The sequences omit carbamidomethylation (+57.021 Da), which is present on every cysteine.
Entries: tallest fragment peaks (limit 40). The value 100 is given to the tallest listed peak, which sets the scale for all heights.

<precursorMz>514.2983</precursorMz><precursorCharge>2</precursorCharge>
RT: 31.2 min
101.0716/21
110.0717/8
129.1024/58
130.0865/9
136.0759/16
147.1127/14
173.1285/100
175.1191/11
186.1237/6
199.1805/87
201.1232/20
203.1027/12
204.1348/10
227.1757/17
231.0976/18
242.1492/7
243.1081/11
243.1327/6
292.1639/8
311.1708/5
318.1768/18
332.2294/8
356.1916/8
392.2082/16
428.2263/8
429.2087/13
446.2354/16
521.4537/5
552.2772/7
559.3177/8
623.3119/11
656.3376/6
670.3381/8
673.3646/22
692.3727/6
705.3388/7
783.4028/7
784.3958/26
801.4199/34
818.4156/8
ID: LIQNIQNGK (99%)
PTMs: none | Chemical formula: C44H78N14O14 | Calculated mass: 1026.5822 Da | Mass error: -0.1 ppm | Explained intensity: 58% | Cleavages seen: 7 of 8 | Source protein: Protein misato homolog 1 (Msto1, Q2YDW2) | Order taken from the database: none
Peaks accounted for: 101.0716 is immonium Q, 129.1024 is y(1)-H2O, 130.0865 is y(1)-NH3, 147.1127 is y(1), 186.1237 is y(2)-H2O, 199.1805 is a(2), 204.1348 is y(2), 227.1757 is b(2), 242.1492 is int. IQ, 243.1081 is int. QN, 318.1768 is y(3), 356.1916 is int. IQN, 428.2263 is y(4)-H2O, 429.2087 is y(4)-NH3, 446.2354 is y(4), 559.3177 is y(5), 656.3376 is y(6)-NH3, 673.3646 is y(6), 784.3958 is y(7)-NH3, 801.4199 is y(7)

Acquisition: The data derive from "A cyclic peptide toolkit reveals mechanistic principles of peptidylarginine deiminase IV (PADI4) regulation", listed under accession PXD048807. The material is from Mus musculus. Experimental condition: strain: E14 mouse embryonic stem cells; material: cell lysate; genotype: stable expression of human PADI4; extract: cyclic peptide pull-down. Protease used: trypsin. Instrument = Q Exactive; fragmentation = HCD.